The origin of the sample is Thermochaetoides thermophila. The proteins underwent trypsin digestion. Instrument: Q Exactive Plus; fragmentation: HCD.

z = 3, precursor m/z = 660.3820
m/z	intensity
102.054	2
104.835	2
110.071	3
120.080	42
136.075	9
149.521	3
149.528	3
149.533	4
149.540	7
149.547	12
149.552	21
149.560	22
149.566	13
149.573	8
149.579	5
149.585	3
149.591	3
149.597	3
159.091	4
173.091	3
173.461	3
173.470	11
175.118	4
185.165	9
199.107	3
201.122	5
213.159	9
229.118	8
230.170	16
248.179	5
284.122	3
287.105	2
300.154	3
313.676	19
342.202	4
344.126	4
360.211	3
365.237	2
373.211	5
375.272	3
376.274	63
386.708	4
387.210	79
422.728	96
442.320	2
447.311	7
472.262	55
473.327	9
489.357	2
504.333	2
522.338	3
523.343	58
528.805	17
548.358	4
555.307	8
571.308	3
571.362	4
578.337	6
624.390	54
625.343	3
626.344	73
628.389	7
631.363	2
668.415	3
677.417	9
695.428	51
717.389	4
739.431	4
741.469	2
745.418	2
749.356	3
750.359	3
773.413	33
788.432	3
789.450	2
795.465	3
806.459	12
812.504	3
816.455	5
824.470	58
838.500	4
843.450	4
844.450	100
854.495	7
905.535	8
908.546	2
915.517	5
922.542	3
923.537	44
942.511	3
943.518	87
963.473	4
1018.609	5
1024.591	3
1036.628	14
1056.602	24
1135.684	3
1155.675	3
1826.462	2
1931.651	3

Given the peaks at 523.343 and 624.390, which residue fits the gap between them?
That is a gap of 101.047, so it matches threonine (T) (residue mass 101.048).

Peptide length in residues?
Its length is 16 residues.

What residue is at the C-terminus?
That is lysine (K).

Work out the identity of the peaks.
mz,ion
102.054,imm(E)
120.080,imm(F)
173.091,internal AT
185.165,internal VI-CO
201.122,internal VE-CO
213.159,internal VI
229.118,internal VE
230.170,intact tag
300.154,internal VEA
342.202,internal IVE
376.274,y1
523.343,y2
555.307,b5
624.390,y3
626.344,b6
677.417,y4-H2O
695.428,y4
745.418,a7
773.413,b7
806.459,y5-H2O
816.455,a8
824.470,y5
844.450,b8
905.535,y6-H2O
915.517,a9
923.537,y6
943.518,b9
1018.609,y7-H2O
1036.628,y7
1056.602,b10
1135.684,y8
1155.675,b11

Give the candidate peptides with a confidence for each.
(tmt)-GGGPGAFAVIVEATFK(tmt) (0.99)

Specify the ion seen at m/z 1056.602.
You are looking at b10 at m/z 1056.602, which corresponds to the first 10 residues (GGGPGAFAVI), charge 1+.